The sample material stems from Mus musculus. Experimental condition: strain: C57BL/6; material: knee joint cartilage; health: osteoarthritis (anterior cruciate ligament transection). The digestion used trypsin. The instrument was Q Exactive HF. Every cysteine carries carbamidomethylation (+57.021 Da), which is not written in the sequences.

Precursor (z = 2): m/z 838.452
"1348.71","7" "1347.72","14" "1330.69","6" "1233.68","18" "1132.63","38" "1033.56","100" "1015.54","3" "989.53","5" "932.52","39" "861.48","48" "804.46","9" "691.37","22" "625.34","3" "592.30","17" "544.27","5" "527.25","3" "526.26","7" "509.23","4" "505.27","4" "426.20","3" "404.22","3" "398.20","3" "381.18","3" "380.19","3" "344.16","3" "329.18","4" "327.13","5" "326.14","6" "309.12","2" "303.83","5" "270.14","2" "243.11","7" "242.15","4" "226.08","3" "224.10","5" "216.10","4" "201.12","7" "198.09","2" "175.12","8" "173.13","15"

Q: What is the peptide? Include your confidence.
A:
#1 SLQNTVTAGIVSTTQR [0.99]

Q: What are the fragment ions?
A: 173.13 -> a2, 175.12 -> y1, 198.09 -> int(NT-H2O), 201.12 -> b2, 216.10 -> int(NT), 242.15 -> int(LQ), 243.11 -> int(QN), 326.14 -> int(QNT-H2O), 329.18 -> b3, 344.16 -> int(QNT), 404.22 -> y3, 426.20 -> b4-NH3, 505.27 -> y4, 526.26 -> b5-H2O, 527.25 -> b5-NH3, 544.27 -> b5, 592.30 -> y5, 625.34 -> b6-H2O, 691.37 -> y6, 804.46 -> y7, 861.48 -> y8, 932.52 -> y9, 1015.54 -> y10-H2O, 1033.56 -> y10, 1132.63 -> y11, 1233.68 -> y12, 1330.69 -> y13-NH3, 1347.72 -> y13

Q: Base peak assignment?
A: m/z 1033.56 corresponds to y10, i.e. the last 10 residues (TAGIVSTTQR), charge 1+.

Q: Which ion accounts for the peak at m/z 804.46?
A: Peak m/z 804.46 -> y7: the last 7 residues (IVSTTQR), charge 1+.

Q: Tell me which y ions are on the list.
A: y1, y3, y4, y5, y6, y7, y8, y9, y10, y11, y12 and y13.